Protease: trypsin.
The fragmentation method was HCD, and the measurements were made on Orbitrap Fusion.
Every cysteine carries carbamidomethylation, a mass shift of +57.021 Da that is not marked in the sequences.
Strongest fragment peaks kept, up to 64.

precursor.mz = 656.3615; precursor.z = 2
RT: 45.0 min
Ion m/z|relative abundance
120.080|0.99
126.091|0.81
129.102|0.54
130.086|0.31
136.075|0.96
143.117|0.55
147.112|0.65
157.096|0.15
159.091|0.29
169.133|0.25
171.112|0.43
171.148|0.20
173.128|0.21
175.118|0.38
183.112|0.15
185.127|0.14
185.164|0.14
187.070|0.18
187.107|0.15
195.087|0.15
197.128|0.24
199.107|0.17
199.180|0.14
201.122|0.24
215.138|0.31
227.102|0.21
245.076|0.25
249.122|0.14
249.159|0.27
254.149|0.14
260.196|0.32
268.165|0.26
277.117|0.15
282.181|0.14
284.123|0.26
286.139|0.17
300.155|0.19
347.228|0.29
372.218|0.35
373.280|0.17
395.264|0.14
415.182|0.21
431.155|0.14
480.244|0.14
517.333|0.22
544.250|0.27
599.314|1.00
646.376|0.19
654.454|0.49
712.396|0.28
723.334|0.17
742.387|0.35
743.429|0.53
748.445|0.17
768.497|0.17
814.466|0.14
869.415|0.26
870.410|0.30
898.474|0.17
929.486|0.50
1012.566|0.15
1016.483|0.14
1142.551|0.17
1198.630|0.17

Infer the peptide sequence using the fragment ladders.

Neutral precursor mass: 1310.708 Da, from m/z 656.3615 at charge 2+.

y ions, from the C-terminus, starting at water plus a proton (19.018):
y1 147.112: +128.094 = K
y2 260.196: +113.084 = L/I
y3 373.280: +113.084 = L/I
y? 654.454: +281.174 = a stretch that the mass alone does not identify
y? 768.497: +114.043 = N
y? 1012.566: +244.069 = a gap, perhaps D + E, or M(+15.99) + P
y? 1198.630: +186.064 = a gap, perhaps W, or A + D, or E + G
Last y ion to whole peptide (MH+): 113.09 = L/I

The b series is read from the N-terminus and starts from a proton (1.007):
b2 171.112: +170.105 = a gap, perhaps A + V, or G + L/I
b3 300.155: +129.043 = E
b4 415.182: +115.027 = D

Given the precursor mass, the b ion at 171.112 and the y ion at 1198.630 break bonds that are 57.02 apart: G
Given the precursor mass, the b ion at 415.182 and the y ion at 768.497 break bonds that are 129.04 apart: E

These steps get as far as LGEDEN(281.174 Da)LLK, leaving the gaps open. Each L may be isoleucine.

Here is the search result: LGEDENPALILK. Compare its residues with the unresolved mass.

PAL weighs 281.174, for the gap of 281.174.
The whole peptide comes to 1310.708 Da, against 1310.708 measured.

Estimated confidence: 99%
Interpreted peaks:
- 129.102: y1-H2O
- 130.086: y1-NH3
- 143.117: a2
- 147.112: y1
- 171.112: b2
- 260.196: y2
- 282.181: int(PAL)
- 300.155: b3
- 373.280: y3
- 395.264: int(PALI)
- 415.182: b4
- 654.454: y6
- 768.497: y7
- 1012.566: y9
- 1198.630: y11